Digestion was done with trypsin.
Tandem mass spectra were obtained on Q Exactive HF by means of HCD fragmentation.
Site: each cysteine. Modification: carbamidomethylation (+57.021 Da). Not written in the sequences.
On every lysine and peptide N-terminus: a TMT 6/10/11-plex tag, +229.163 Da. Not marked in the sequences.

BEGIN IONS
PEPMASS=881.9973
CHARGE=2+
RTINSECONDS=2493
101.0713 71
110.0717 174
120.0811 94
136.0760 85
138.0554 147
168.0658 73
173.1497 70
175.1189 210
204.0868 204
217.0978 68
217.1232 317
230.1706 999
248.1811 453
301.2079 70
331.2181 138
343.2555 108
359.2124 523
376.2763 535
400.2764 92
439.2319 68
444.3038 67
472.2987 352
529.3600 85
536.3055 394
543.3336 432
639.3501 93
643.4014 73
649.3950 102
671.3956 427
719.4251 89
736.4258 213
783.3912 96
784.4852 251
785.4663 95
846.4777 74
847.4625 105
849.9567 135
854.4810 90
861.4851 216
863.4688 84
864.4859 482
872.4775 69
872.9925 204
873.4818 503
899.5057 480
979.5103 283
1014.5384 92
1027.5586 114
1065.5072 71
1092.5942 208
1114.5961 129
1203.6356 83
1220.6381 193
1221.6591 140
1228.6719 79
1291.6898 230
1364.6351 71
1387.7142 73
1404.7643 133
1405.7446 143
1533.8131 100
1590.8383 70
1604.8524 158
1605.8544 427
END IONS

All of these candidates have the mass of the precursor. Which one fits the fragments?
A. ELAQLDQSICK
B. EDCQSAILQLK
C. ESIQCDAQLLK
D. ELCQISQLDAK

A - ELAQLDQSICK.

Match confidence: very strong, 99%
Peaks accounted for:
y1	376.2763
y2	536.3055
y3	649.3950
y4	736.4258
y5	864.4859
y6	979.5103
y7	1092.5942
y8	1220.6381
y9	1291.6898
y10	1404.7643
b1	359.2124
b2	472.2987
b3	543.3336
b4	671.3956
b5	784.4852
b6	899.5057
b7	1027.5586
b8	1114.5961
b10	1387.7142
y5-H2O	846.4777
y5-NH3	847.4625
y8-NH3	1203.6356
a1	331.2181
a2	444.3038
a4	643.4014
p-H2O 2+	872.9925
p-NH3 2+	873.4818
Q immonium	101.0713
cleaved tag	230.1706